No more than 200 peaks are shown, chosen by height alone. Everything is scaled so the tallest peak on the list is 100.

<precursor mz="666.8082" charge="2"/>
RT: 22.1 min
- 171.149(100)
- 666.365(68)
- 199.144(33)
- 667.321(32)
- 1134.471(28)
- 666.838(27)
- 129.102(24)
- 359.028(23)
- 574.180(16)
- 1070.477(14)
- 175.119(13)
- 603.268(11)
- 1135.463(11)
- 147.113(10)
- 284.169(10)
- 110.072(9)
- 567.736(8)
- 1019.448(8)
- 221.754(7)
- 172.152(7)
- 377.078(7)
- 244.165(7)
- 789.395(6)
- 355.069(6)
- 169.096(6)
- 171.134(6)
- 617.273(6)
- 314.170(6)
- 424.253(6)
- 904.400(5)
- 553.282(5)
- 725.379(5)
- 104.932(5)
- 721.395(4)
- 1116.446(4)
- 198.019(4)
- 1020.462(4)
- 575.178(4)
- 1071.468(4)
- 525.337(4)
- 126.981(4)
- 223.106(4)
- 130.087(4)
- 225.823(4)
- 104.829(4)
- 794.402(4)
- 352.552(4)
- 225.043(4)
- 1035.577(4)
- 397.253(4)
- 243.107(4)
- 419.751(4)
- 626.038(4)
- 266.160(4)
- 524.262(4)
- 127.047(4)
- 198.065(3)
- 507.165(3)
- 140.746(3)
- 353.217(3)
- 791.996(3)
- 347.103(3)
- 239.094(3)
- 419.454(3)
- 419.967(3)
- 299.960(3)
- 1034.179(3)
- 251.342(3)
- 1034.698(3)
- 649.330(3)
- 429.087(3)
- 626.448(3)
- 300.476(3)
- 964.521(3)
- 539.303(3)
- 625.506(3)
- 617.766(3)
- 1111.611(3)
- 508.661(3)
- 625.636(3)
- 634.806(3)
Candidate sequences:
* VVDDDGM(ox)TSLHK (0.99)
PTMs: oxidation on M7
Formula: C54H89N15O22S
Monoisotopic mass: 1331.6027 Da
Protein: Ankyrin repeat domain-containing protein 39 (ANKRD39, Q53RE8)
Protein positions: 125-136
Neutral mass: 1331.602 Da
Residues the ladder does not order: G6-S9
Peak annotations: {"110.072": "imm(H)", "129.102": "y1-H2O", "130.087": "y1-NH3", "147.113": "y1", "171.149": "a2", "172.152": "a2 13C", "199.144": "b2", "266.160": "y2-H2O", "284.169": "y2", "314.170": "b3", "397.253": "y3", "567.736": "y10²⁺", "617.273": "y11²⁺", "634.806": "p-CH4SO²⁺", "789.395": "y7", "1019.448": "y9", "1070.477": "y10-CH4SO", "1116.446": "y10-H2O", "1134.471": "y10"}

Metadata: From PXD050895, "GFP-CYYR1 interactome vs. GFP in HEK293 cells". Sampled organism(s): Homo sapiens. GFP-Trap pull-down from transfected HEK293 lysates, on-bead trypsin/LysC digestion, C18 StageTip desalting; nanoLC (50 cm C18, 91 min gradient) on Q Exactive HF-X, data-dependent top-20 HCD, label-free quantification. Conditions of this sample: strain: HEK293; material: cell lysate; extract: GFP-Trap affinity pull-down. Proteins were subjected to digestion with trypsin. The instrument was Q Exactive HF-X, and the fragmentation method was HCD.